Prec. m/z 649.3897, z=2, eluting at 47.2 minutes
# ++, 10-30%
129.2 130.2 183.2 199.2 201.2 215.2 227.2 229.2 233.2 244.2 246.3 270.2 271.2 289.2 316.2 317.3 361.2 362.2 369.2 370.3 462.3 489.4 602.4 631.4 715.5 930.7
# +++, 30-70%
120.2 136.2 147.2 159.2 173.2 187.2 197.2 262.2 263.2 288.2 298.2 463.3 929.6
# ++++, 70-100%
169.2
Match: ATPVTLLLQDVK (prob. 0.99)
Mods: none; Formula: C59H104N14O18; Intensity explained: 30%; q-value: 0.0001; Protein: 116 kDa U5 small nuclear ribonucleoprotein component (410414, A0A7M7R7N9); Residues: 190-201; Protein's organism: Apis mellifera; Residues the ladder does not order: A1-T2, T5-L6
Peak labels:
929.6 y(8)
173.2 b(2)
147.2 y(1)
270.2 b(3)
930.7 y(8) isotope
246.3 y(2)
602.4 y(5)
129.2 y(1)-H2O
361.2 y(3)
229.2 y(2)-NH3
489.4 y(4)
715.5 y(6)
369.2 b(4)

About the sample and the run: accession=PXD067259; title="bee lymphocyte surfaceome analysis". Derived from Apis mellifera. Hemolymph hemocytes pelleted, washed with EDTA-DPBS or EDTA-ABC, cell-surface shaving with trypsin 1 h at 37°C, supernatant further digested 16 h, Omix tip cleanup; nano LC (uPAC column) on Orbitrap Exploris 240, 60 min DDA shotgun. The sample: material: hemocytes; extract: cell-surface tryptic shaving peptides. The sample was digested using trypsin. Data were collected with HCD fragmentation on Orbitrap Exploris 240. Low-resolution MS/MS; allow 0.5 m/z on fragment masses.